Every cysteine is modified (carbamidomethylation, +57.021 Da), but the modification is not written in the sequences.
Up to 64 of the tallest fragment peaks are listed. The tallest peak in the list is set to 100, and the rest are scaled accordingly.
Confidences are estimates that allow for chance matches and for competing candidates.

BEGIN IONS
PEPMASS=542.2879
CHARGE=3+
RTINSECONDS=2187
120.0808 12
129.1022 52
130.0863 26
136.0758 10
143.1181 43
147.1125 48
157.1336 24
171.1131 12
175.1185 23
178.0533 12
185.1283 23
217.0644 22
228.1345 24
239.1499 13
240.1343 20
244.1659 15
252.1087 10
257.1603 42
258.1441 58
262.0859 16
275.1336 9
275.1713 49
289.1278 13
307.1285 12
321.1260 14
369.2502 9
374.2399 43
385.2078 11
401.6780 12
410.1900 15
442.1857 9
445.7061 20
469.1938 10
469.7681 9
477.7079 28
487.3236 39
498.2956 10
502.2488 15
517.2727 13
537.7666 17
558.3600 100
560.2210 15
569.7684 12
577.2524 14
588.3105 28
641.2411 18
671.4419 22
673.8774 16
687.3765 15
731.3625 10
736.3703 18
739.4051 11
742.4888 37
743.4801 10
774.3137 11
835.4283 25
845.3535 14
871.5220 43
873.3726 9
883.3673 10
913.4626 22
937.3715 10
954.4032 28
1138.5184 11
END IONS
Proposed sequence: M(ox)NQNHLEAIALVQK (prob. 99%)
Molecular formula: C69H117N21O22S | Calculated mass: 1623.8403 Da | Explained intensity: 64% | Protein match: Triosephosphate isomerase (tpiA, A0A9R0U818) | Precursor neutral mass: 1623.842 Da
Assigned peaks: y1-H2O (129.10), y1-NH3 (130.09), y1 (147.11), AI-CO internal (157.13), AI internal (185.13), VQ internal (228.13), y4++ (244.17), NH internal (252.11), y2-H2O (257.16), y2-NH3 (258.14), b2 (262.09), y2 (275.17), b5++ (321.13), AIAL internal (369.25), y3 (374.24), EAIA internal (385.21), b7++ (442.19), b8-NH3++ (469.19), b8++ (477.71), y4 (487.32), y5 (558.36), b10++ (569.77), b5 (641.24), y6 (671.44), y12-NH3++ (673.88), b13-NH3++ (731.36), y13++ (739.41), y7 (742.49), y8 (871.52), b7 (883.37), b8-NH3 (937.37), b8 (954.40), b10 (1138.52)

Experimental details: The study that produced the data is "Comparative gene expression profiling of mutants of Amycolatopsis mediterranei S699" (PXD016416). Species: Amycolatopsis mediterranei S699. Recorded for this sample: material: cells. Cleavage enzyme: trypsin. Acquisition was done on Q Exactive.